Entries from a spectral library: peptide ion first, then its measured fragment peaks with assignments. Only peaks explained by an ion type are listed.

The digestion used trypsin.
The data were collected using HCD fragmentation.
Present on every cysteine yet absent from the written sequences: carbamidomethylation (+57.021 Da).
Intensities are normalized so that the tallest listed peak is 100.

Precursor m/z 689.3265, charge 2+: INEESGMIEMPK
102.056: 46 <immonium E>;
104.053: 35 <immonium M>;
129.103: 66 <y(1)-H2O>;
130.086: 37 <y(1)-NH3>;
147.114: 63 <y(1)>;
211.108: 39 <b(2)-NH3>;
228.134: 90 <b(2)>;
244.166: 100 <y(2)>;
329.182: 28 <a(3)>;
375.206: 55 <y(3)>;
504.244: 29 <y(4)>;
892.430: 63 <y(8)>;
1021.471: 34 <y(9)>;
1150.503: 33 <y(10)>
Reliability: high, 99%

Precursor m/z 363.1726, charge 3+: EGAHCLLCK
84.045: 50 <immonium E-H2O>;
84.081: 30 <immonium K-NH3>;
86.097: 100 <immonium L/I>;
102.055: 7 <a(1)>;
110.072: 50 <immonium H>;
129.102: 26 <y(1)-H2O>;
130.086: 16 <y(1)-NH3>;
133.043: 19 <immonium C(cam)>;
147.113: 24 <y(1)>;
169.061: 5 <b(2)-H2O>;
209.103: 5 <int(AH)>;
246.127: 7 <int(CL-CO)>;
274.122: 10 <int(CL)>;
289.132: 8 <y(2)-H2O>;
290.116: 6 <y(2)-NH3>;
307.144: 35 <y(2)>;
377.157: 20 <b(4)-H2O>;
415.704: 8 <y(6)++>;
420.228: 14 <y(3)>;
537.188: 21 <b(5)-H2O>
Reliability: high, 99%

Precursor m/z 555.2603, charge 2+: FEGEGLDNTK
84.045: 3 <immonium E-H2O>;
84.082: 3 <immonium K-NH3>;
86.097: 4 <immonium L/I>;
102.056: 7 <immonium E>;
120.081: 100 <immonium F>;
129.102: 3 <y(1)-H2O>;
147.113: 4 <y(1)>;
159.077: 2 <int(EG-CO)>;
169.061: 2 <int(EG-H2O)>;
187.072: 3 <int(EG)>;
244.093: 2 <int(GEG)>;
248.160: 3 <y(2)>;
249.124: 43 <a(2)>;
277.118: 13 <b(2)>;
334.140: 4 <b(3)>;
362.204: 7 <y(3)>;
460.204: 2 <y(4)-NH3>;
477.232: 7 <y(4)>;
590.313: 2 <y(5)>;
647.336: 11 <y(6)>;
776.376: 2 <y(7)>;
815.386: 3 <y(8)-H2O>;
816.371: 3 <y(8)-NH3>;
833.401: 22 <y(8)>;
944.423: 2 <y(9)-H2O>;
962.440: 4 <y(9)>
Reliability: high, 99%